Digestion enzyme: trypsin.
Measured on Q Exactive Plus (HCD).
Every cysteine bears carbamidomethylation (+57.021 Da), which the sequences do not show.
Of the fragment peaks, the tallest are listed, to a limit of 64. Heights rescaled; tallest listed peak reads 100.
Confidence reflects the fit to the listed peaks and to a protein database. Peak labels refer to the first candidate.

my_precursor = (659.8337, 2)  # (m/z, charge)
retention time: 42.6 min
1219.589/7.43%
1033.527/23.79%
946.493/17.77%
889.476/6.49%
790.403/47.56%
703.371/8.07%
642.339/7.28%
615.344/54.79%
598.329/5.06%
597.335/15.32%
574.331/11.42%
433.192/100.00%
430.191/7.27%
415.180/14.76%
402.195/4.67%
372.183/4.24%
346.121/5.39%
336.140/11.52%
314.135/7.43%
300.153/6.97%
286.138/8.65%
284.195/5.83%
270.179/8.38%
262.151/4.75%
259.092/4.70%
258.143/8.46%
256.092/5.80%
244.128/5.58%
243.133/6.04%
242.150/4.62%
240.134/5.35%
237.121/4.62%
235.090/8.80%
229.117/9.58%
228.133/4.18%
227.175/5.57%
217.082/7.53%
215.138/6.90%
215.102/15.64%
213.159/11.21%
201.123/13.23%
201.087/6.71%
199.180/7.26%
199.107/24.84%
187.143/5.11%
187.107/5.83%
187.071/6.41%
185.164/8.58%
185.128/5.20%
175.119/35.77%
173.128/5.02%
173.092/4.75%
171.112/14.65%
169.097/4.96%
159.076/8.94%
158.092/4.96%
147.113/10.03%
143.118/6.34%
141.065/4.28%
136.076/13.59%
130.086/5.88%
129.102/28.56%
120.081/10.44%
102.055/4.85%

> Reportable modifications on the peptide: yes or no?
Negative.

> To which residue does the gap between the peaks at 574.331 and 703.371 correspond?
Here the gap is 129.040, a match for glutamate (E) with its residue mass of 129.043.

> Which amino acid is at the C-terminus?
Arginine (R).

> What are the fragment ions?
y1+ +R 175.119, y2+ +S 262.151, y5+ +AQI 574.331, y6+ +E 703.371, y7+ +S 790.403, y8+ +V 889.476, y9+ +G 946.493, y10+ +S 1033.527, y12+ +DA 1219.589, b2+ +VD 215.102, b3+ +A 286.138, b5+ +SG 430.191, y1-NH3+ 158.092, a2+ 187.107, a3+ 258.143, a5+ 402.195, internal SGV 244.128, E immonium 102.055

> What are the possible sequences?
- VDASGVSEAQISR [almost certain]

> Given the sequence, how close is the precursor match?
Calculation gives m/z 659.8335, hence an error of +0.3 ppm.

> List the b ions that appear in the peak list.
b2, b3 and b5.

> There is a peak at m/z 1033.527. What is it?
For m/z 1033.527, the assignment is y10+: the last 10 residues (SGVSEAQISR), charge 1+.

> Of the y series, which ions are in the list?
y1, y2, y5, y6, y7, y8, y9, y10 and y12.